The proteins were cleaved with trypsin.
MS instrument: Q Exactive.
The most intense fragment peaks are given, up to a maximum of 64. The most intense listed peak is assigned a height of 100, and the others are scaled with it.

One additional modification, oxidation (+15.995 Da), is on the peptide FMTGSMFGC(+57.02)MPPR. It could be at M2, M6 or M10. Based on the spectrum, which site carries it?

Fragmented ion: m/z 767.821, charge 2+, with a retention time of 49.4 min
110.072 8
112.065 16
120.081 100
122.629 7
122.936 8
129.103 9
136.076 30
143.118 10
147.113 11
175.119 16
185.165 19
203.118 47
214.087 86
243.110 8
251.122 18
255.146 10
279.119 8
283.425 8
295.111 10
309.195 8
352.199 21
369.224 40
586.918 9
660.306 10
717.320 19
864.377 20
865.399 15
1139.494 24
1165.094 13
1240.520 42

The modified site is M2, giving FM(+15.99)TGSMFGC(+57.02)MPPR. M2 accounts for b2+ at 295.111, y10+ at 1139.494 and y11+ at 1240.520, which M6 cannot do. Putting the modification on M2 matches y7+ at 864.377, y10+ at 1139.494 and y11+ at 1240.520; putting it on M10 does not.

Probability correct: 99%
Interpreted peaks:
120.081 → imm F
175.119 → y1+
255.146 → y2-NH3+
295.111 → b2+
352.199 → y3-NH3+
369.224 → y3+
660.306 → y5+
717.320 → y6+
864.377 → y7+
1139.494 → y10+
1240.520 → y11+